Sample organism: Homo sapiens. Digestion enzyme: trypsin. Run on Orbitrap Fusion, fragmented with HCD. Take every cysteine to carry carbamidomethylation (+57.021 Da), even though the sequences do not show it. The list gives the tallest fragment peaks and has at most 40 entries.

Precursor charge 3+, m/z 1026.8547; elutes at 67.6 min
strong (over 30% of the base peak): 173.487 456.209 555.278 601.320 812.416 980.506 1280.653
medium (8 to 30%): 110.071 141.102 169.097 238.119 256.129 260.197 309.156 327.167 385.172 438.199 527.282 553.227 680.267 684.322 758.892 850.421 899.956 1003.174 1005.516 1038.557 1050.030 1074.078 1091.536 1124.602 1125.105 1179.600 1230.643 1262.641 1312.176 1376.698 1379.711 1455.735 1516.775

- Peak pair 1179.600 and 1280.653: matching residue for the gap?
  Measured gap 101.053 versus residue mass 101.048: a match to threonine (T).

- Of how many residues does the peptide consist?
  Its length is 29 residues.

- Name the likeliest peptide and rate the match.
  {"APSAEVEM[Oxidation]TAYVILAHVTAQPAPNPEDLK": 0.99}

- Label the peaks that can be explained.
  y9+: 980.506
y12+: 1280.653
b5+: 456.209
y7+: 812.416
y5+: 601.320
b6+: 555.278
y23++: 1262.641
y2+: 260.197
a2+: 141.102
y13+: 1379.711
b3+: 256.129
y24++: 1312.176
b4+: 327.167
y21++ isotope: 1125.105
b2+: 169.097
y14+: 1516.775
int PSAE: 385.172
b20++: 1050.030
y10-NH3+: 1091.536
y11+: 1179.600
b17++: 899.956
immonium H: 110.071
b3-H2O+: 238.119
a6+: 527.282
b7+: 684.322
y27++: 1455.735
y28+++: 1003.174
y23-CH4SO++: 1230.643
y20++: 1074.078
b16++: 850.421
b5-H2O+: 438.199
b4-H2O+: 309.156
int PNPED: 553.227
y21++: 1124.602
parent-CH4SO+++: 1005.516
y19++: 1038.557
y25++: 1376.698
y14++: 758.892